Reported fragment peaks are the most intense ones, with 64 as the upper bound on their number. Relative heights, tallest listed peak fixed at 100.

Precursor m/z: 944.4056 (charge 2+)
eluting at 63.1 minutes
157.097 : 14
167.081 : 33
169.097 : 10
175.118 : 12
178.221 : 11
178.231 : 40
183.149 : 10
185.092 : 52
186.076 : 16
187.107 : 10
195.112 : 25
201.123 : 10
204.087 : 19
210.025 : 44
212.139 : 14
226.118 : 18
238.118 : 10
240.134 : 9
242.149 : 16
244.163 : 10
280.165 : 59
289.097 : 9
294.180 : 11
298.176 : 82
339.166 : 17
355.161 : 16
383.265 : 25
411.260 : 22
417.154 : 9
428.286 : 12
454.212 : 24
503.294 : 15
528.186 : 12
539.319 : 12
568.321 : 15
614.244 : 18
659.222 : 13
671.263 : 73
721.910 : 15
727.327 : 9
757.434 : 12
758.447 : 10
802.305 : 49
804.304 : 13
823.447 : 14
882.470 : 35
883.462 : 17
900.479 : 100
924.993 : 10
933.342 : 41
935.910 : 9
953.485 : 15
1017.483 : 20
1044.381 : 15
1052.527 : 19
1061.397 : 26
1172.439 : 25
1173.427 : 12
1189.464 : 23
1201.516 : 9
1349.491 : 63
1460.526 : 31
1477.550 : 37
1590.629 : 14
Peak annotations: b3 (298.176), y5 (671.263), y10 (1349.491), b3-H2O (280.165), b2 (185.092), y6 (802.305), y7 (933.342), y11 (1477.550), b2-H2O (167.081), y11-NH3 (1460.526), y8 (1061.397), y9-NH3 (1172.439), a4 (383.265), y3 (454.212), y9 (1189.464), b4 (411.260), y4 (614.244), int(LQ) (242.149), y8-NH3 (1044.381), y12 (1590.629), a2 (157.097), b5 (539.319), y2 (294.180), int(SL) (201.123), int(QC[+57.0215]) (289.097), int(QC[+57.0215]Q) (417.154)
Match: PSLLQC[+57.0215]QQMMGC[+57.0215]C[+57.0215]FK
Chance of being right: 0.99
PTMs: carbamidomethylation on C6, carbamidomethylation on C12 and carbamidomethylation on C13 | Chemical formula: C77H126N22O23S5 | Mass error: -0.2 ppm | Explained intensity: 54% | Neutral mass: 1886.797 Da | Termini: one end was not made by the enzyme | Order taken from the database: P1-S2, F14-K15

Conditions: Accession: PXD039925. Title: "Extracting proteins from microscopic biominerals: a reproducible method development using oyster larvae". Species sampled: Magallana hongkongensis. Method development for extracting proteins from microscopic biominerals, using the larval shells of the Hong Kong oyster. Shell proteins were extracted and analysed by bottom-up proteomics to establish a reproducible workflow. The sample: material: larval shell; time: larva. Proteins were proteolysed with trypsin. Run on Orbitrap Fusion Lumos, fragmented with HCD.